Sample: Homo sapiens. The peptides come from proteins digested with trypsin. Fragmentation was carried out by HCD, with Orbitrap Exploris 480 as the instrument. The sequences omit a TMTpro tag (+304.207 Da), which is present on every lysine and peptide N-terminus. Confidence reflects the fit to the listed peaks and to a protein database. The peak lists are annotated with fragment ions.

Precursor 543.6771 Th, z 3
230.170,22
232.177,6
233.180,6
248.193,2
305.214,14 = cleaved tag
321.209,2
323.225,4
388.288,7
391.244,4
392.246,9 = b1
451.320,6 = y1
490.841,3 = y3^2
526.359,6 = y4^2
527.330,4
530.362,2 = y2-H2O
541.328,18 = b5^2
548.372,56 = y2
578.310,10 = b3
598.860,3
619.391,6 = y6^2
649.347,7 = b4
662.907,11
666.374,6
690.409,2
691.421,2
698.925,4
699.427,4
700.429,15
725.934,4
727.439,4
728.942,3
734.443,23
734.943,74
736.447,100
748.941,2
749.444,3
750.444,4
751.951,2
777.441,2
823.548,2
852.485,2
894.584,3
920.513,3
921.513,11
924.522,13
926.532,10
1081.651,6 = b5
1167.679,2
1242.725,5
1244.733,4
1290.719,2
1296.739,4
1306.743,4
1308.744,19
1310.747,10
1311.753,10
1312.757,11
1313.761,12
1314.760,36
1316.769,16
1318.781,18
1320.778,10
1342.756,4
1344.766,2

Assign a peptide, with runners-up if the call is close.
SGEAKPK 98%

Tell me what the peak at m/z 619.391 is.
The signal at m/z 619.391 is annotated y6^2: the last 6 residues (GEAKPK), charge 2+.